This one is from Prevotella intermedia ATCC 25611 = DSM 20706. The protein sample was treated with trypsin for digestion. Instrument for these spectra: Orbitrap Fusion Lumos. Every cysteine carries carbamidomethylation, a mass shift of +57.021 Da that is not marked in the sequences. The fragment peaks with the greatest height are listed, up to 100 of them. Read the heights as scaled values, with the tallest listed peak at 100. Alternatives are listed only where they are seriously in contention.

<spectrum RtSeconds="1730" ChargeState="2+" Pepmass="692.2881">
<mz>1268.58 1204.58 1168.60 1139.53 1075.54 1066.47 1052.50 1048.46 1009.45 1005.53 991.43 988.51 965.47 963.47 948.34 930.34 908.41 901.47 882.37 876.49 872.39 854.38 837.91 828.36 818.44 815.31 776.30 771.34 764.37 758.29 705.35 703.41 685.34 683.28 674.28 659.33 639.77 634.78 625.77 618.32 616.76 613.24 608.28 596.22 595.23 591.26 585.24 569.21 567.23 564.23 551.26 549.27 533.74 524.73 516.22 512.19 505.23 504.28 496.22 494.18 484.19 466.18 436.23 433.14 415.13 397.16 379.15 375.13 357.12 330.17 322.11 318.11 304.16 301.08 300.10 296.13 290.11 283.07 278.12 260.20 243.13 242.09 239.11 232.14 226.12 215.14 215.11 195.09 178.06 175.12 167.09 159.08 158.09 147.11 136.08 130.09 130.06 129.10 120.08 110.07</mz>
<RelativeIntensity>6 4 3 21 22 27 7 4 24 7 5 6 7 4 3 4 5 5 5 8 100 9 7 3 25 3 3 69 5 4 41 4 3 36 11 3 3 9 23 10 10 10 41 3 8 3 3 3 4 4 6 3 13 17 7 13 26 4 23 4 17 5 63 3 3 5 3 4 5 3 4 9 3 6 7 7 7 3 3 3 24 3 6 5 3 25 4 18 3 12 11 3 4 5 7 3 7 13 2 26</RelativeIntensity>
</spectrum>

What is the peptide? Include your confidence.
DW(ox)GHTYGDGFGR (strong)

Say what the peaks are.
110.07 imm H, 120.08 imm F, 136.08 imm Y, 158.09 y1-NH3, 167.09 int. GH-CO, 175.12 y1, 195.09 int. GH, 215.11 y2-NH3, 232.14 y2, 239.11 int. HT, 278.12 int. GHT-H2O, 290.11 a2, 296.13 int. GHT, 300.10 b2-H2O, 318.11 b2, 357.12 b3-H2O, 375.13 b3, 397.16 int. W(ox)GH, 436.23 y4, 484.19 a4, 494.18 b4-H2O, 496.22 y9-H2O²⁺, 505.23 y9²⁺, 512.19 b4, 524.73 y10-H2O²⁺, 533.74 y10²⁺, 551.26 y5, 585.24 a5, 591.26 y6-NH3, 595.23 b5-H2O, 608.28 y6, 613.24 b5, 625.77 y11-H2O²⁺, 634.78 y11²⁺, 683.28 p-H2O²⁺, 758.29 b6-H2O, 771.34 y7, 776.30 b6, 815.31 b7-H2O, 854.38 y8-H2O, 872.39 y8, 930.34 b8-H2O, 948.34 b8, 991.43 y9-H2O, 1009.45 y9, 1048.46 y10-H2O, 1066.47 y10

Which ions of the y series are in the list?
y1, y2, y4, y5, y6, y7, y8, y9, y10 and y11.

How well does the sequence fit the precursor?
Calculated m/z 692.2893 implies an error of -1.7 ppm.

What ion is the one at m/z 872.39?
The m/z 872.39 peak is y8, meaning the last 8 residues (TYGDGFGR), charge 1+.